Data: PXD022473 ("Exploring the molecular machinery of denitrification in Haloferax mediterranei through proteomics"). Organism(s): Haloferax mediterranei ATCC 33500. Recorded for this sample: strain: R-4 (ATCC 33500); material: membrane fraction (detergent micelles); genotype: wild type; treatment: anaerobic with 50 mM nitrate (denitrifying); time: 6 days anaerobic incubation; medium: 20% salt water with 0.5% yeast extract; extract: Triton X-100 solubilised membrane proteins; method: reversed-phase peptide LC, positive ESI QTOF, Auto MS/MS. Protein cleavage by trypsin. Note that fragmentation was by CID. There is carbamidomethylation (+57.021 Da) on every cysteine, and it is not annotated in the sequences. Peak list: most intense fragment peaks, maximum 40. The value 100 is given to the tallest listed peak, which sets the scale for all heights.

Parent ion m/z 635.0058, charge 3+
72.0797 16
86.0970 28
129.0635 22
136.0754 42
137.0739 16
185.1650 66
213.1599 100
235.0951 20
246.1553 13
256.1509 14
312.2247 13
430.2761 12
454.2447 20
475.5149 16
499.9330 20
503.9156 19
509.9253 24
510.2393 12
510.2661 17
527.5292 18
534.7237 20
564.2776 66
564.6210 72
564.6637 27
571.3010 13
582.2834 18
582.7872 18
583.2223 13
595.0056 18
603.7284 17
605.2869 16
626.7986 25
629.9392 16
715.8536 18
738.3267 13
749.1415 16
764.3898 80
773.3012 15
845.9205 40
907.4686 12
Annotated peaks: Imm-V at 72.0797, Imm-L/I at 86.0970, Imm-Y at 136.0754, a2 at 185.1650, b2 at 213.1599, y2 at 246.1553, y4 at 430.2761, y8 2+ at 454.2447, y14 3+ at 509.9253, y15 3+ at 564.2776, y13 2+ at 715.8536, y14 2+ at 764.3898, y15 2+ at 845.9205, y8 at 907.4686
ID: VLYPGLESHPQHDLAAR, probability 0.90
Mods: none | Precursor mass error: +10.9 ppm | Explained intensity: 52% | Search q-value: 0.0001 | Source protein: Cystathionine gamma-synthase (metB2, I3R8P3) | Observed mass: 1901.996 Da | Residues the ladder does not order: V1-L2, G5-H9, P10-D13, L14-A15, A16-R17